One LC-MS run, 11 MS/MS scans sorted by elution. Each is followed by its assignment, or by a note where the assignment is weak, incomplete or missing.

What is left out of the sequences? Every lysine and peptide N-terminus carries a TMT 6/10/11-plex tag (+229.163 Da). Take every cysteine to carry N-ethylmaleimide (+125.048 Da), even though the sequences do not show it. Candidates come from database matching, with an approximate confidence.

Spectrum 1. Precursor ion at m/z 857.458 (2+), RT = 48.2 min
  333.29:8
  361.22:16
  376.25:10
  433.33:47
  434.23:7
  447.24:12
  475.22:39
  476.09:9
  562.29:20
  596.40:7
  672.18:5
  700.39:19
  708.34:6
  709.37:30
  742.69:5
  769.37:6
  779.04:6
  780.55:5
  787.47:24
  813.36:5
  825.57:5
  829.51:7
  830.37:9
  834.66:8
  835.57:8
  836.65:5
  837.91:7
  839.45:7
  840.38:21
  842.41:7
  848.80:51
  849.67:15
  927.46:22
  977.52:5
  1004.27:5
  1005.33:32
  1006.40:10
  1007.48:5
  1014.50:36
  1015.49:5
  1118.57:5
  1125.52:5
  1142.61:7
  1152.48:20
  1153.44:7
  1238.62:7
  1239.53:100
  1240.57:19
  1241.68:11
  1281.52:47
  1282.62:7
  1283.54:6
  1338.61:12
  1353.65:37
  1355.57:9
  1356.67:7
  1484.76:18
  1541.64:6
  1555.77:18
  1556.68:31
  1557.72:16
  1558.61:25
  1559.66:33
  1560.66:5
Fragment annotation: 376.25 = y(1), 433.33 = y(2), 562.29 = y(3), 709.37 = y(4), 927.46 = y(6), 1014.50 = y(7), 1142.61 = y(8), 1239.53 = y(9), 1353.65 = y(10), 361.22 = b(1), 475.22 = b(2), 700.39 = b(4), 787.47 = b(5), 1005.33 = b(7), 1152.48 = b(8), 1281.52 = b(9), 1338.61 = b(10), 839.45 = y(5)-NH3, 1125.52 = y(8)-NH3, 769.37 = b(5)-H2O, 840.38 = b(6)-H2O, 333.29 = a(1), 447.24 = a(2), 830.37 = a(6), 977.52 = a(7), 848.80 = precursor-H2O^2, 434.23 = y(2) isotope, 476.09 = b(2) isotope, 1006.40 = b(7) isotope, 1015.49 = y(7) isotope, 1153.44 = b(8) isotope, 1240.57 = y(9) isotope, 1282.62 = b(9) isotope
Interpretation: MNPQSAFFQ[Deamidated]GK [very high, 99%]
PTMs: deamidation on Q9 | Elemental formula: C72[13C]8H122N16[15N]2O21S | Species: Mus musculus

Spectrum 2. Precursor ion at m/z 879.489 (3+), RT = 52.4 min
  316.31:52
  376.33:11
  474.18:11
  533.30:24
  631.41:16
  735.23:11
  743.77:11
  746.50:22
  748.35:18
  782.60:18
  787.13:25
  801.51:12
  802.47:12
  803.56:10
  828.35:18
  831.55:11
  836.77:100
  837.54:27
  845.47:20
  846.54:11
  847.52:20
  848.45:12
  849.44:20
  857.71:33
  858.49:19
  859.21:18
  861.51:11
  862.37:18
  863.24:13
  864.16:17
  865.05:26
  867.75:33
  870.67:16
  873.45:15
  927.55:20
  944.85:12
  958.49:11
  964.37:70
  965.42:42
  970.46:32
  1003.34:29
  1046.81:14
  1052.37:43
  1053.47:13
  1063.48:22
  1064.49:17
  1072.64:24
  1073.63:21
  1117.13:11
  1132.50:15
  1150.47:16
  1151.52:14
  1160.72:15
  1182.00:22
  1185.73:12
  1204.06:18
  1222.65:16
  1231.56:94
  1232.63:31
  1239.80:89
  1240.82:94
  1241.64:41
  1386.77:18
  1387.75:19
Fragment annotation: 631.41 = y(3), 316.31 = y(3)^2, 746.50 = y(4), 845.47 = y(5), 958.49 = y(6), 1072.64 = y(7), 1185.73 = y(8), 1386.77 = y(10), 743.77 = y(11)^2, 787.13 = y(12)^2, 836.77 = y(13)^2, 944.85 = y(15)^2, 1052.37 = y(17)^2, 533.30 = b(3), 748.35 = b(5), 849.44 = b(6), 964.37 = b(7), 1063.48 = b(8), 1150.47 = b(9), 782.60 = b(13)^2, 1132.50 = b(9)-H2O, 1231.56 = b(19)^2 or b(10)-H2O, 873.45 = precursor-H2O^3, 846.54 = y(5) isotope, 965.42 = b(7) isotope, 1064.49 = b(8) isotope, 1151.52 = b(9) isotope, 1387.75 = y(10) isotope
Interpretation: SSESQTDVSVSNLNLVDKVR selected as M+1 [high, 85%] or SSESQTDVSVSN[Deamidated]LNLVDKVR [very low, 10%]
The extra dalton could be deamidation or an isotope peak.
PTMs: only the fixed ones | Elemental formula: C105[13C]8H193N29[15N]2O40

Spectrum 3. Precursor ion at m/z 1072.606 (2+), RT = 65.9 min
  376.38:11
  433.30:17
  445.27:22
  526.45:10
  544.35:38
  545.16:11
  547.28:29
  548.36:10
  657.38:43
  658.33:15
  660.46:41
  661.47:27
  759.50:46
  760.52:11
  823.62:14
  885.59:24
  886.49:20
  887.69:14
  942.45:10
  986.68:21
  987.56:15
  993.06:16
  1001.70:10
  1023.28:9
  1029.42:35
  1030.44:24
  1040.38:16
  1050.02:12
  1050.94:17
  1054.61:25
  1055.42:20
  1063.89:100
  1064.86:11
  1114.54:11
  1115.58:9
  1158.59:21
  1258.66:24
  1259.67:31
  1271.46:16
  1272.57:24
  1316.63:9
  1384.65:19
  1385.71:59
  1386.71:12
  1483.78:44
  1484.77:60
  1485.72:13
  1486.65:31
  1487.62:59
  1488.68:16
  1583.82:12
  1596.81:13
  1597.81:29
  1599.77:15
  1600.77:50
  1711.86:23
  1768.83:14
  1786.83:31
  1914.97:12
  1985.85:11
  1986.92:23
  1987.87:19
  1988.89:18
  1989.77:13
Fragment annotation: 376.38 = y(1), 433.30 = y(2), 547.28 = y(3), 660.46 = y(4), 759.50 = y(5), 986.68 = y(7), 1114.54 = y(8), 1258.66 = y(10), 1486.65 = y(11), 1599.77 = y(12), 445.27 = b(2), 544.35 = b(3), 657.38 = b(4), 885.59 = b(5), 942.45 = b(6), 1029.42 = b(7), 1384.65 = b(10), 1483.78 = b(11), 1596.81 = b(12), 526.45 = b(3)-H2O, 545.16 = b(3) isotope, 548.36 = y(3) isotope, 658.33 = b(4) isotope, 760.52 = y(5) isotope, 987.56 = y(7) isotope, 1030.44 = b(7) isotope, 1115.58 = y(8) isotope
Interpretation: QSVLCGSQNIVLNGK selected as M+1 [low, 60%] or QSVLCGSQ[Deamidated]NIVLNGK [very low, 30%] or QSVLCGSQNIVLN[Deamidated]GK [very low, 5%]
The extra dalton could be deamidation or an isotope peak.
Species: Mus musculus

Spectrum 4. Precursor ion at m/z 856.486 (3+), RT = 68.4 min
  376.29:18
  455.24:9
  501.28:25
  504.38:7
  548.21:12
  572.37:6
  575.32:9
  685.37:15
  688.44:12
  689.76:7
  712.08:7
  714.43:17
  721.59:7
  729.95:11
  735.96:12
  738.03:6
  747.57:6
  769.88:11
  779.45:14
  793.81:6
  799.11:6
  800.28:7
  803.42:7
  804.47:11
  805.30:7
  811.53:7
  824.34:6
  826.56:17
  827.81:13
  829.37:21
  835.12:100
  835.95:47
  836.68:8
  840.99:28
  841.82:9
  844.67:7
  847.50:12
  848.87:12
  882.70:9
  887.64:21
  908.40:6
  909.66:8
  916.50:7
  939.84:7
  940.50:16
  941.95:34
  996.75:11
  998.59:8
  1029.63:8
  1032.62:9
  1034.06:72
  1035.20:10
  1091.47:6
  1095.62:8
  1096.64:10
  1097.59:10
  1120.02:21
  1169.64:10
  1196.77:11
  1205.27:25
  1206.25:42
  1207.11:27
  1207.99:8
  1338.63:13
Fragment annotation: 376.29 = y(1), 887.64 = y(4), 1095.62 = y(6), 735.96 = y(9)^2, 941.95 = y(13)^2, 998.59 = y(14)^2, 1034.06 = y(15)^2, 1091.47 = y(16)^2, 1120.02 = y(17)^2, 501.28 = b(3), 572.37 = b(4), 685.37 = b(5), 1196.77 = b(10), 1096.64 = b(17)^2, 840.99 = b(14)^2 or y(11)-H2O^2
Interpretation: VGDAIPSVEVFEGEPGKK and a sodium ion in place of a proton (+21.982 Da), position not fixed by the fragments [high, 90%]
Species: Mus musculus

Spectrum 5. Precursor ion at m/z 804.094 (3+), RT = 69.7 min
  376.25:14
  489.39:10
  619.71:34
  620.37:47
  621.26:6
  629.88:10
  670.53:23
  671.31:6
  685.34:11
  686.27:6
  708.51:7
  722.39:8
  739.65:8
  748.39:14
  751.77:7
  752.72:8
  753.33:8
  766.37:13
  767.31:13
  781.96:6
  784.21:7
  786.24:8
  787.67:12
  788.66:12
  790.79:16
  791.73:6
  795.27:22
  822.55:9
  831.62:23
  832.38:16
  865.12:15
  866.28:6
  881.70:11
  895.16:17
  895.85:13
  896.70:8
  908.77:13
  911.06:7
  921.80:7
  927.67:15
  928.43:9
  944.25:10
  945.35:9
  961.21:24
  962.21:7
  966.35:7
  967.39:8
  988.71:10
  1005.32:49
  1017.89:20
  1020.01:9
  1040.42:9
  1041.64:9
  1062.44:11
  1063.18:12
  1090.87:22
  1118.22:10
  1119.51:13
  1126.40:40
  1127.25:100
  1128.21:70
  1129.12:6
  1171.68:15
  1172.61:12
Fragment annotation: 376.25 = y(1), 489.39 = y(2), 620.37 = y(3), 1040.42 = y(6), 1171.68 = y(7), 988.71 = y(13)^2, 708.51 = y(14)^3, 766.37 = b(6), 619.71 = b(8)^2, 685.34 = b(9)^2, 831.62 = b(11)^2, 961.21 = b(13)^2, 748.39 = y(4) or b(6)-H2O, 822.55 = y(9)^2 or b(11)-H2O^2, 621.26 = y(3) isotope, 1172.61 = y(7) isotope
Interpretation: GFSGGMKDMYEQMLK selected as M+1 [very high, 99%]
PTMs: only the fixed ones | Elemental formula: C98[13C]12H176N21[15N]3O29S3 | Species: Mus musculus

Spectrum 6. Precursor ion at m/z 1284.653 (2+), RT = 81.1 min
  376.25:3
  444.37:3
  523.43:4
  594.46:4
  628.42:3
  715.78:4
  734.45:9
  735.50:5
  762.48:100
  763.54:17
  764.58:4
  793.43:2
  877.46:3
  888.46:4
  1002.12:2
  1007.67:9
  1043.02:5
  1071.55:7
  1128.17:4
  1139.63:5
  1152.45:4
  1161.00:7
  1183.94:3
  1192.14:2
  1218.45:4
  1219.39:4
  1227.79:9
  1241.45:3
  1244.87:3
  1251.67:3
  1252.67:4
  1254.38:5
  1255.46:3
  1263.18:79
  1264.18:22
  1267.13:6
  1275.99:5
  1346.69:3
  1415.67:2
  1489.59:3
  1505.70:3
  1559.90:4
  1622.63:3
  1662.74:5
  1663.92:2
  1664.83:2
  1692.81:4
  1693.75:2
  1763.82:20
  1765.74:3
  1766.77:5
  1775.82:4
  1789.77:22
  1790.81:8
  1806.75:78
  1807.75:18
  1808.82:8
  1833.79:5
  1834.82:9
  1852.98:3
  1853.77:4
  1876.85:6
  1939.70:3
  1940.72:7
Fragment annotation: 734.45 = y(6), 1765.74 = y(16), 1852.98 = y(17), 444.37 = b(2), 628.42 = b(4), 1346.69 = b(11), 1833.79 = b(16), 1834.82 = y(17)-H2O, 1227.79 = b(10)-H2O, 1415.67 = b(12)-H2O, 735.50 = y(6) isotope, 1766.77 = y(16) isotope
Interpretation: DVALSSGSACTSASLEPSYVLR selected as M+1 [moderate, 75%]

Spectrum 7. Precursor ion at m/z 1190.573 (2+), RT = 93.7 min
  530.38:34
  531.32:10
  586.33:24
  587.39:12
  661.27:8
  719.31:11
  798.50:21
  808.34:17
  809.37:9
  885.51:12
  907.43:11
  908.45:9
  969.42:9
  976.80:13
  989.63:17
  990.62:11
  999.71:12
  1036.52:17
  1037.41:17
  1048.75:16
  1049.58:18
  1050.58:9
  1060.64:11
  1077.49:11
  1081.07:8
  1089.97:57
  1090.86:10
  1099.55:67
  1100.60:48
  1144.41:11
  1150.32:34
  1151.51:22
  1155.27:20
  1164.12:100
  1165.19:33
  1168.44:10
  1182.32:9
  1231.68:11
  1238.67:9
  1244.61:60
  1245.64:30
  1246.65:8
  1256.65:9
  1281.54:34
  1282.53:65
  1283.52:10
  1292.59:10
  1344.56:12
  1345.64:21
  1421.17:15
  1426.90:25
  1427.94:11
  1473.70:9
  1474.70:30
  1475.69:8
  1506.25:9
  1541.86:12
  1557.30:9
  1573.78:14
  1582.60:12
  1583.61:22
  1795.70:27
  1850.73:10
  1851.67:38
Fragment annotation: 586.33 = y(5), 798.50 = y(7), 1099.55 = y(10), 1344.56 = y(12), 1473.70 = y(13), 1850.73 = y(16), 530.38 = b(4), 661.27 = b(5), 808.34 = b(6), 907.43 = b(7), 1036.52 = b(8), 1281.54 = b(10), 1582.60 = b(13), 1089.97 = b(18)^2, 531.32 = b(4) isotope, 587.39 = y(5) isotope, 809.37 = b(6) isotope, 1100.60 = y(10) isotope
Interpretation: GGADMFVENMPGFPDNIRPS [very high, 99%]
PTMs: only the fixed ones | Elemental formula: C101[13C]4H159N26[15N]O32S2 | Species: Mus musculus | Cleavage: one end was not made by the enzyme

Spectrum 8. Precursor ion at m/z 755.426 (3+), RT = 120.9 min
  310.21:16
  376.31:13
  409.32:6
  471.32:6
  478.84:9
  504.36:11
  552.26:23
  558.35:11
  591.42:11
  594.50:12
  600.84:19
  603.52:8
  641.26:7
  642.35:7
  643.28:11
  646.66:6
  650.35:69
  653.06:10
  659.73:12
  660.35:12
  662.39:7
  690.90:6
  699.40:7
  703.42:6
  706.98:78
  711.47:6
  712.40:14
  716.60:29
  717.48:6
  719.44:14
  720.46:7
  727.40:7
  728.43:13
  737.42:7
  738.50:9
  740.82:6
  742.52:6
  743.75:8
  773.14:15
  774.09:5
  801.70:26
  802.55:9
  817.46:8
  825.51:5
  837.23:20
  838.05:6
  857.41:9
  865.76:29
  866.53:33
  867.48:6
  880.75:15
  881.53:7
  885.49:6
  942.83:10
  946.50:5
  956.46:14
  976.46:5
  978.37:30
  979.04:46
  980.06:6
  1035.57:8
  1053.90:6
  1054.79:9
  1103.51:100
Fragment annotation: 376.31 = y(1), 504.36 = y(2), 591.42 = y(3), 662.39 = y(4), 719.44 = y(5), 659.73 = b(8)^2, 716.60 = b(9)^2, 773.14 = b(10)^2, 801.70 = b(11)^2, 837.23 = b(12)^2, 594.50 = b(7)-H2O^2 or y(9)-H2O^2, 720.46 = y(5) isotope
Interpretation: EQCIETFLILGASQK selected as M+1 [high, 85%]
PTMs: only the fixed ones | Elemental formula: C96[13C]8H169N21[15N]2O30S | Species: Mus musculus

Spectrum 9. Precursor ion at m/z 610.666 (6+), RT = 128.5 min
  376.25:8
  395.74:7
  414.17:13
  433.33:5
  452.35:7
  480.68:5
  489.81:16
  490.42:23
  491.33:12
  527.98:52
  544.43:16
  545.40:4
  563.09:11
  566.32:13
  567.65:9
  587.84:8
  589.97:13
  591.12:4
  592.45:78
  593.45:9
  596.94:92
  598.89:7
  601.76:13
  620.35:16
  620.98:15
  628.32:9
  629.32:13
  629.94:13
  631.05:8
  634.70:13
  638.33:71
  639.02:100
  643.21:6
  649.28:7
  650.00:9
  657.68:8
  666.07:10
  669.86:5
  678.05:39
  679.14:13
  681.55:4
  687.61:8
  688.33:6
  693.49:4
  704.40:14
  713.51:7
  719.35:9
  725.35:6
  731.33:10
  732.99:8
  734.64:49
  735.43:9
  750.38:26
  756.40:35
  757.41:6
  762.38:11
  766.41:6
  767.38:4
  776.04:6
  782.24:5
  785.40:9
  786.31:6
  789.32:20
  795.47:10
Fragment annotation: 376.25 = y(1), 592.45 = y(3), 766.41 = y(5), 638.33 = y(10)^2, 544.43 = b(8)^2, 678.05 = b(11)^2, 734.64 = b(12)^2, 713.51 = b(5)-H2O, 589.97 = y(9)^2 or b(15)^3, 731.33 = b(5) or y(12)^2, 593.45 = y(3) isotope
Interpretation: GHHVAQLDPLGILDADLDSSVPADIISSTDK selected as M+1 [very high, 99%]
PTMs: only the fixed ones | Elemental formula: C154[13C]8H263N39[15N]2O54 | Species: Mus musculus

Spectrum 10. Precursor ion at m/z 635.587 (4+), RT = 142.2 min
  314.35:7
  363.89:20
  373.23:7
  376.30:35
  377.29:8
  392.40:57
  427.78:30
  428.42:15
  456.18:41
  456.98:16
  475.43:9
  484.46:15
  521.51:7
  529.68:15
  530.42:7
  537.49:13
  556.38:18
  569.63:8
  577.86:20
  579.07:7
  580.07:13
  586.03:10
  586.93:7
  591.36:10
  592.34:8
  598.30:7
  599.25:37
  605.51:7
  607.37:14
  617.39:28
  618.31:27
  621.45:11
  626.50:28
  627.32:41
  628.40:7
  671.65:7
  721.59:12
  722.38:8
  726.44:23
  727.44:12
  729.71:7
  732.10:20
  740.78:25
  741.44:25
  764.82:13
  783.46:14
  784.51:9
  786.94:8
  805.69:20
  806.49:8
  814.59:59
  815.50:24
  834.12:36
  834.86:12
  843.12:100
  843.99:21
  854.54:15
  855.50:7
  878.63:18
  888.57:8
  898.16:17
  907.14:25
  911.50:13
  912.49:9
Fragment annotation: 376.30 = y(1), 591.36 = y(3), 484.46 = y(7)^2, 740.78 = y(11)^2, 814.59 = y(12)^2, 843.12 = y(13)^2, 878.63 = y(14)^2, 907.14 = y(15)^2, 556.38 = b(3), 726.44 = b(5), 783.46 = b(6), 392.40 = b(6)^2, 854.54 = b(7), 911.50 = b(8), 888.57 = b(15)^2, 456.18 = y(6)^2 or b(8)^2, 627.32 = b(4) or y(10)^2, 377.29 = y(1) isotope, 727.44 = b(5) isotope, 784.51 = b(6) isotope, 855.50 = b(7) isotope, 912.49 = b(8) isotope
Interpretation: NIVAVGAGFCDGLGFGDNTK selected as M+1 [very high, 98%]
PTMs: only the fixed ones | Elemental formula: C107[13C]8H178N26[15N]2O34S | Species: Mus musculus

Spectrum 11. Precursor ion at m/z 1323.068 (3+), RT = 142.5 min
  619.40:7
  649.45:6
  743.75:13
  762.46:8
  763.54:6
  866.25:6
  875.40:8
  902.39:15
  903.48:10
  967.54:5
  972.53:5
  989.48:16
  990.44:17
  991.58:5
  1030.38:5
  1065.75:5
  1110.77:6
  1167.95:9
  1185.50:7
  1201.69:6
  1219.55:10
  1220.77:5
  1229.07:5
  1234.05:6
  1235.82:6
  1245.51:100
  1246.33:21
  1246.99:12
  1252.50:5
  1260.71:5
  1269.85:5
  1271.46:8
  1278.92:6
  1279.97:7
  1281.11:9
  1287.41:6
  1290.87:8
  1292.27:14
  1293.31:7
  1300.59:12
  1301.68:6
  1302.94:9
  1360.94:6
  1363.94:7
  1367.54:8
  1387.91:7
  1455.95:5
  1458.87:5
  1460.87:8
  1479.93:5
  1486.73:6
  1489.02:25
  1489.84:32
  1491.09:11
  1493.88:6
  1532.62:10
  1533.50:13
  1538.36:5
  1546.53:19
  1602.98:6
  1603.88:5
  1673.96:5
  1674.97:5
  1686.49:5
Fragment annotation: 619.40 = y(3), 902.39 = y(6), 743.75 = y(9)^2, 1292.27 = y(19)^2, 1489.02 = y(23)^2, 649.45 = b(4), 762.46 = b(5), 875.40 = b(6), 989.48 = b(7), 1532.62 = b(24)^2, 1673.96 = b(27)^2, 972.53 = b(7)-NH3, 903.48 = y(6) isotope
Interpretation: NFSAIINPPQACILAIGASEDKLIPADNEK selected as M+2 [moderate, 80%]

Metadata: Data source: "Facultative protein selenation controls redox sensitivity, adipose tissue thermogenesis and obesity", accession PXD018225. Sample origin: Mus musculus. Proteolysis: trypsin. Spectra were acquired by CID fragmentation; the instrument was LTQ Orbitrap Velos. Fragments were measured at unit resolution, so match them within 0.5 m/z.